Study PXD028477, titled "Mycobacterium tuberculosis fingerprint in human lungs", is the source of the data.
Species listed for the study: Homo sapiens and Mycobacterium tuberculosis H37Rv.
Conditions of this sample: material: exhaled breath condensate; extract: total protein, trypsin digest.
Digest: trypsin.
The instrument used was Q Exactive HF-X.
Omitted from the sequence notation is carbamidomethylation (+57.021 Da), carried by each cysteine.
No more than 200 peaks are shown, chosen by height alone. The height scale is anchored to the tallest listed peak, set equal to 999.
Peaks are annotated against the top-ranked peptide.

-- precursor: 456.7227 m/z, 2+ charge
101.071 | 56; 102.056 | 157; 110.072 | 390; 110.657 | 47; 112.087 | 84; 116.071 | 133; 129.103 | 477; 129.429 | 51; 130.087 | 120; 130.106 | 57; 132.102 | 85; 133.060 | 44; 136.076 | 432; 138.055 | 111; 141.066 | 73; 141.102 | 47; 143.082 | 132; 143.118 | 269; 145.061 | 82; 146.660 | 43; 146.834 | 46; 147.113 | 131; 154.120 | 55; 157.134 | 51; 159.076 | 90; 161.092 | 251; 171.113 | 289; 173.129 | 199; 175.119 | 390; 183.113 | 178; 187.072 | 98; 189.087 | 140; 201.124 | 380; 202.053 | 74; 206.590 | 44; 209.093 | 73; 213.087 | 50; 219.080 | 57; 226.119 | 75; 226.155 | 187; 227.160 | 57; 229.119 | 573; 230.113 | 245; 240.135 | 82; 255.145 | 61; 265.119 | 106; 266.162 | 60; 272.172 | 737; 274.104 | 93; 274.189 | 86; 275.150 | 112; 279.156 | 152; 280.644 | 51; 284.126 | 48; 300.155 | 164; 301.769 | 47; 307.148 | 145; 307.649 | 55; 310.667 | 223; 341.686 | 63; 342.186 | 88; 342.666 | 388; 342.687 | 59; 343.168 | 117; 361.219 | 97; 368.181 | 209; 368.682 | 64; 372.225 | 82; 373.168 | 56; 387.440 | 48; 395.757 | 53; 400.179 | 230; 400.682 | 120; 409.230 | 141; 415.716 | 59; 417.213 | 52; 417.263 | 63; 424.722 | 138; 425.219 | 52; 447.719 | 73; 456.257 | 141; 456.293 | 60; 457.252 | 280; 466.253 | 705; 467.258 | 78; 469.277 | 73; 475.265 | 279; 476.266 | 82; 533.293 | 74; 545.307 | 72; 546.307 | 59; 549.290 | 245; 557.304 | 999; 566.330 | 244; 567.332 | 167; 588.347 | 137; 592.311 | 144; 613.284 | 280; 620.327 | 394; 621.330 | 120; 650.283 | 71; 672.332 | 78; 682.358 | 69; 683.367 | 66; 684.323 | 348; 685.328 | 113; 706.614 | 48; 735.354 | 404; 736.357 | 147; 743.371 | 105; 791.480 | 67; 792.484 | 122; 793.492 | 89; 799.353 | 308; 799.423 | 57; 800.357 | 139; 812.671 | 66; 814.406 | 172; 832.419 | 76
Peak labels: 272.172 = y2, 466.253 = y4, 229.119 = b2, 735.354 = y7-CH4SO, 620.327 = y6-CH4SO, 110.072 = imm(H), 175.119 = y1, 342.666 = y6++, 201.124 = a2, 684.323 = y6, 799.353 = y7, 613.284 = y5, 549.290 = y5-CH4SO, 400.179 = y7++, 310.667 = y6-CH4SO++, 368.181 = y7-CH4SO++, 300.155 = b3, 736.357 = y7-CH4SO iso1, 307.148 = y5++, 409.230 = y3, 800.357 = y7 iso1, 424.722 = prec-CH4SO++, 400.682 = y7++ iso1, 621.330 = y6-CH4SO iso1, 343.168 = y6++ iso1, 685.328 = y6 iso1, 275.150 = y5-CH4SO++, 112.087 = imm(R-NH3), 467.258 = y4 iso1, 447.719 = prec-H2O++, 368.682 = y7-CH4SO++ iso1, 255.145 = y2-NH3, 307.649 = y5++ iso1
Suggested sequence: LDAM[Oxidation]GHPR
Probability correct: 99%
Molecular formula: C37H61N13O12S
Theoretical neutral mass: 911.4283 Da
Mass error: +2.7 ppm
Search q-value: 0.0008
Protein: Putative L-lactate dehydrogenase (lldD, P9WND5)
Residues: 216-223
Neutral mass: 911.431 Da
Order not fixed by the main ion series: none